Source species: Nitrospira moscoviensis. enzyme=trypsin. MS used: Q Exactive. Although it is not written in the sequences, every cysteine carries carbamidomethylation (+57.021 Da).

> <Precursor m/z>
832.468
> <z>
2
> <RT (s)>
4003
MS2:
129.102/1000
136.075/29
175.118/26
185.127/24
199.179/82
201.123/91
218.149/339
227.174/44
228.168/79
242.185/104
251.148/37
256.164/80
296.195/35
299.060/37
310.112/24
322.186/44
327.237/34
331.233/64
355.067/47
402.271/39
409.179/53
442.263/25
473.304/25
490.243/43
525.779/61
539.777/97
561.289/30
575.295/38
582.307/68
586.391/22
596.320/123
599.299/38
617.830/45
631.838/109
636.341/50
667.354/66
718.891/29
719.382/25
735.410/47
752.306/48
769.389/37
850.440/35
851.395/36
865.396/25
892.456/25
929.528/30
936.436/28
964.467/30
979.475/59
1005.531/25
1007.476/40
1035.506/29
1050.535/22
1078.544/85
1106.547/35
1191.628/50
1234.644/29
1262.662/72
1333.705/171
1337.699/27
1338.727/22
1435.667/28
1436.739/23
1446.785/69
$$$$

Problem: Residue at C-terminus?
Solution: A (alanine).

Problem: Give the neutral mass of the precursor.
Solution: Evaluating 2 × (m/z − 1.00728) gives 1662.921 Da.

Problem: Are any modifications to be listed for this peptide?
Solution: No, none to report.

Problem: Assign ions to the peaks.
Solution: {"218.149": "y2 +KA", "331.233": "y3 +L", "402.271": "y4 +A", "473.304": "y5 +A", "586.391": "y6 +L", "929.528": "y9 +DEV", "1337.699": "y13", "718.891": "y14^2 +V", "228.168": "b2 +VK", "327.237": "b3 +V", "442.263": "b4 +D", "636.341": "b6 +GH", "735.410": "b7 +V", "850.440": "b8 +D", "979.475": "b9 +E", "490.243": "b9^2", "1078.544": "b10 +V", "539.777": "b10^2", "1191.628": "b11 +L", "596.320": "b11^2", "1262.662": "b12 +A", "631.838": "b12^2", "1333.705": "b13 +A", "667.354": "b13^2", "1446.785": "b14 +L", "201.123": "y2-NH3", "185.127": "internal LA", "242.185": "internal LK", "256.164": "internal LAA", "310.112": "internal DGH", "409.179": "internal VDGH"}

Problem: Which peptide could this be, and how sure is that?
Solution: VKVDGHVDEVLAALKA, probability 0.99